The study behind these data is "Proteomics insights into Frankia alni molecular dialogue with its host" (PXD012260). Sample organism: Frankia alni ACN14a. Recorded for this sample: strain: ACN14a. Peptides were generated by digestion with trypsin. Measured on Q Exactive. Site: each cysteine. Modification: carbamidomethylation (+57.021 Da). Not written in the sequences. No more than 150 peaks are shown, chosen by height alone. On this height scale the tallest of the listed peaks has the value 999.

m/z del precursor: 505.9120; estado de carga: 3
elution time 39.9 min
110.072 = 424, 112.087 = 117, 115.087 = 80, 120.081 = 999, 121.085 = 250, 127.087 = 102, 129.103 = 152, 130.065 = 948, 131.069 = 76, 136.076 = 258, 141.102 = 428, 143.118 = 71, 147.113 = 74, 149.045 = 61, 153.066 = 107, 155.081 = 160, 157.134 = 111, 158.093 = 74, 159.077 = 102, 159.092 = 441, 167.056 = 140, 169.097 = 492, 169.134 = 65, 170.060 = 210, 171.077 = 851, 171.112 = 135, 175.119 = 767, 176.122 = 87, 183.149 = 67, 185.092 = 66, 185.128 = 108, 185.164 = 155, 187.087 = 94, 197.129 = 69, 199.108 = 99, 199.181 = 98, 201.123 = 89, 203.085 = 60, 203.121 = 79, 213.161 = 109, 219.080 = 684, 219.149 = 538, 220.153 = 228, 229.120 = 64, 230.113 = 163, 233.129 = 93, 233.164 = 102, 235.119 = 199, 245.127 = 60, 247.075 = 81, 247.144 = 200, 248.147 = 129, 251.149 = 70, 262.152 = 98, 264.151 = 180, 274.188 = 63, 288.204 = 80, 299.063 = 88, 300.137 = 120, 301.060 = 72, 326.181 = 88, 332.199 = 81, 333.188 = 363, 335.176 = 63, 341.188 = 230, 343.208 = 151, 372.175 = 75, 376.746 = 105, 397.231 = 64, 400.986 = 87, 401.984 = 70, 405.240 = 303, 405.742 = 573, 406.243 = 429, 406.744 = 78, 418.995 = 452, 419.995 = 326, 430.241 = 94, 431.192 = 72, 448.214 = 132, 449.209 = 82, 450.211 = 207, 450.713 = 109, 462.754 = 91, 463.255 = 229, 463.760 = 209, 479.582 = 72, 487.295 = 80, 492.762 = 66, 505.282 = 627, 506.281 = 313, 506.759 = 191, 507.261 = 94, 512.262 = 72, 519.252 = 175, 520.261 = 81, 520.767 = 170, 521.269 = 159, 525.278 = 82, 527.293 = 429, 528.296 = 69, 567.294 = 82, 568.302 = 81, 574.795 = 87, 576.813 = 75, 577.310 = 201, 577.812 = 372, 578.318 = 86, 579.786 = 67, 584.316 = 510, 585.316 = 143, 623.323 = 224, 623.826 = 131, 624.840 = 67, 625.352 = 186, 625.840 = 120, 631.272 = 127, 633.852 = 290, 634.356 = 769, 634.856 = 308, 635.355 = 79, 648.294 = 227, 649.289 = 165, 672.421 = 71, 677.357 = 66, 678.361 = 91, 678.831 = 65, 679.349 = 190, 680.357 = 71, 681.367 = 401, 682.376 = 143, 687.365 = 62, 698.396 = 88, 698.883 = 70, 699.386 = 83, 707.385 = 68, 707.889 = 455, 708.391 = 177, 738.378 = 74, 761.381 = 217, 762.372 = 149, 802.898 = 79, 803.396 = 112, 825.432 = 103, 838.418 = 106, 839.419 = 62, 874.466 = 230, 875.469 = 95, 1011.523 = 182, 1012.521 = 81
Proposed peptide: TPYSEAWPGPSPAR (99%)
Theoretical neutral mass: 1514.7154 Da; Precursor mass error: -0.8 ppm; Share of listed intensity explained: 18%; Bonds covered: 9 of 13; Protein match: Carnitine O-acetyltransferase (FRAAL1805, Q0RPS4); Protein's organism: Frankia alni; Order not fixed by the main ion series: T1-P2, Y3-S4, E5-A6, P12-A13
Interpreted peaks: 112.087 -> imm(R-NH3), 136.076 -> imm(Y), 158.093 -> y1-NH3, 159.092 -> imm(W), 171.112 -> a2, 175.119 -> y1, 176.122 -> y1+i, 199.108 -> b2, 264.151 -> y5^2, 326.181 -> y3-NH3, 341.188 -> y7^2, 343.208 -> y3, 430.241 -> y4, 431.192 -> b4-H2O, 449.209 -> b4, 527.293 -> y5, 528.296 -> y5+i, 567.294 -> y6-NH3, 584.316 -> y6, 585.316 -> y6+i, 631.272 -> b6-H2O, 649.289 -> b6, 681.367 -> y7, 682.376 -> y7+i